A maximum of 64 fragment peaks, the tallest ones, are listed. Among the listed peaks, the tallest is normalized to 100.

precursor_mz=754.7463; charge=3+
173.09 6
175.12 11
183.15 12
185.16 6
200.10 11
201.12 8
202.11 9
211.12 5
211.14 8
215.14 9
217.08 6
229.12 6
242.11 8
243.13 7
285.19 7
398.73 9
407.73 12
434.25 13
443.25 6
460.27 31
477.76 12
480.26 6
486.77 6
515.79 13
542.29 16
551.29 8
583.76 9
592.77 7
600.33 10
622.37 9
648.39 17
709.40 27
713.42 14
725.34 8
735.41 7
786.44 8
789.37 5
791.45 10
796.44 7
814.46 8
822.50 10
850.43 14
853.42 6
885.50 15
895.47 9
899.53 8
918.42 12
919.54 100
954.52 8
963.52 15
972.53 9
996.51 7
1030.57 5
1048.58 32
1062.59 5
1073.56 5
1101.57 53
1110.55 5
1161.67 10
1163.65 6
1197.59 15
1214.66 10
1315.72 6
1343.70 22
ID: ARPAGFLTASEIEPLSTAFRK - near certain
PTMs: none
Elemental formula: C102H164N28O30
Mass error: +0.1 ppm
Matched intensity: 68%
Bond coverage: 11 of 20
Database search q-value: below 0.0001
Protein match: Thioredoxin (Esi_0023_0152, D8LJ01)
Protein's organism: Ectocarpus siliculosus
Interpreted peaks:
m/z 173.09: int. TA
m/z 183.15: int. PL-CO
m/z 201.12: int. LS
m/z 211.12: b2-NH3
m/z 211.14: int. PL
m/z 215.14: int. LT
m/z 217.08: int. SE
m/z 243.13: int. EI
m/z 398.73: b8-H2O++
m/z 407.73: b8++
m/z 434.25: b9-H2O++
m/z 443.25: b9++
m/z 460.27: y8++
m/z 477.76: b10-H2O++
m/z 486.77: b10++
m/z 515.79: y9-H2O++
m/z 542.29: b11-H2O++
m/z 551.29: b11++
m/z 600.33: b6
m/z 622.37: y5
m/z 709.40: y6
m/z 713.42: b7
m/z 796.44: b8-H2O
m/z 814.46: b8
m/z 822.50: y7
m/z 885.50: b9
m/z 919.54: y8
m/z 954.52: b10-H2O
m/z 972.53: b10
m/z 1030.57: y9-H2O
m/z 1048.58: y9
m/z 1101.57: b11
m/z 1161.67: y10
m/z 1214.66: b12
m/z 1343.70: b13

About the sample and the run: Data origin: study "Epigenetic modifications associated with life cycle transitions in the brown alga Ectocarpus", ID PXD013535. The sample under study is from Ectocarpus siliculosus. Experimental condition: strain: Ec32; material: histones from isolated nuclei; extract: acid-extracted histones, SDS-PAGE gel band, protease digest. Digest: trypsin. Instrument: Q Exactive HF-X, HCD.